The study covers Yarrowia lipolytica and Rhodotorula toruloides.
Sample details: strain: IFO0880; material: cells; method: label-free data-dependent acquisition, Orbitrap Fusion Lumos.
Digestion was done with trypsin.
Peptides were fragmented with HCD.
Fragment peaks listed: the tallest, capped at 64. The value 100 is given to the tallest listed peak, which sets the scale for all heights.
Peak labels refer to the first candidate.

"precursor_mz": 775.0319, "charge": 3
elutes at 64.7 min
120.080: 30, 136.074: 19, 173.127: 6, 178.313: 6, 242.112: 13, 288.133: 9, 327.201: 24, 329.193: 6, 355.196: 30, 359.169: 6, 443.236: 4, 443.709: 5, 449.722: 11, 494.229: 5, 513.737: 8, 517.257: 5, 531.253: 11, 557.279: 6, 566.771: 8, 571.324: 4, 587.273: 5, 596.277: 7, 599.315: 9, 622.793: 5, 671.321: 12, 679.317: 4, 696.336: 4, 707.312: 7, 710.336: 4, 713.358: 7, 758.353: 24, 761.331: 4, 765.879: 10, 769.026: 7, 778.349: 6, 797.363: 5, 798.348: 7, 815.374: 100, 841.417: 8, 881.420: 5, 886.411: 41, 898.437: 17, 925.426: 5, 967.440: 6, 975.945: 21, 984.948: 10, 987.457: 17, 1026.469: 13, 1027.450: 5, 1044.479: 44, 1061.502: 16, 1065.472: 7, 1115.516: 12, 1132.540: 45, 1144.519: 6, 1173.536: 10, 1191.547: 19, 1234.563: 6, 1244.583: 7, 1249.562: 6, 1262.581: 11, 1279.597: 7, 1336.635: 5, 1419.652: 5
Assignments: 329.19 = y3 +GPR; 443.24 = y4 +N; 557.28 = y5 +N; 671.32 = y6 +N; 758.35 = y7 +S; 815.37 = y8 +G; 886.41 = y9 +A; 443.71 = y9 2+; 987.46 = y10 +T; 494.23 = y10 2+; 1044.48 = y11 +G; 1191.55 = y12 +F; 596.28 = y12 2+; 1262.58 = y13 +A; 984.95 = y19 2+; 242.11 = b3 +PSG; 355.20 = b4 +L; 599.32 = b6 +PF; 713.36 = b7 +N; 841.42 = b8 +Q; 898.44 = b9 +G; 1061.50 = b10 +Y; 1132.54 = b11 +A; 1279.60 = b12 +F; 1336.64 = b13 +G; 797.36 = y8-H2O; 798.35 = y8-NH3; 1026.47 = y11-H2O; 1027.45 = y11-NH3; 513.74 = y11-H2O 2+; 1173.54 = y12-H2O; 587.27 = y12-H2O 2+; 1244.58 = y13-H2O; 622.79 = y13-H2O 2+; 975.95 = y19-H2O 2+; 696.34 = b7-NH3; 881.42 = b9-NH3; 1115.52 = b11-NH3; 327.20 = a4; 571.32 = a6; 769.03 = p-H2O 3+; 359.17 = int(PFN); 707.31 = int(PFNQGY); 120.08 = imm F; 136.07 = imm Y
Proposed peptide: PSGLPFNQGYAFGTAGSNNNGPR
ID confidence: 99%
Close rivals: n/a
PTMs: none; Calculated monoisotopic mass: 2322.0778 Da; Precursor error: -1.7 ppm; Explained intensity: 84%; Backbone bonds with an ion: 17 of 22; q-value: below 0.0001; Protein's organism: Rhodotorula toruloides; Order not shown by the fragments: P1-G3, P5-F6, G21-R23